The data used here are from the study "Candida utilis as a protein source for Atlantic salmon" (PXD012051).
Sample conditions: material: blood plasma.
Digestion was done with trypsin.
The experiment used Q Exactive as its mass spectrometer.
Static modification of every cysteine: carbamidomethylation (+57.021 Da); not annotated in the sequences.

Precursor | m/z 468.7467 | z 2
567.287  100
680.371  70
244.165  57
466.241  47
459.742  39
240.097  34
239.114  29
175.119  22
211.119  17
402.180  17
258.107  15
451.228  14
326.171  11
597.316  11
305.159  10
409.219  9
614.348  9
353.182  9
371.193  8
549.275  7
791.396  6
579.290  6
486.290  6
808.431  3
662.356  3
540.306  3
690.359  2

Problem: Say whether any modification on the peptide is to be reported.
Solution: None.

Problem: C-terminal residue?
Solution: Arginine, symbol R.

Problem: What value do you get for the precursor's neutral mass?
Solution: Take the m/z, subtract 1.00728, multiply what remains by 2, and you get 935.479 Da.

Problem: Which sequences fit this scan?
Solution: QQITGSFR
Probability correct: 99%
Close rivals: none

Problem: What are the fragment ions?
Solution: 175.119 y1; 239.114 b2-H2O; 240.097 b2-NH3; 305.159 y2-NH3; 353.182 b3-NH3; 409.219 y3; 459.742 parent-H2O++; 466.241 y4; 549.275 y5-H2O; 567.287 y5; 662.356 y6-H2O; 680.371 y6; 808.431 y7

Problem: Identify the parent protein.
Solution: Venom factor isoform X1 (LOC106592053, A0ABM3DZ83), residues 1214 to 1221.

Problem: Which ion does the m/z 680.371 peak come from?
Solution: m/z 680.371 is due to y6, that is, the last 6 residues (ITGSFR), charge 1+.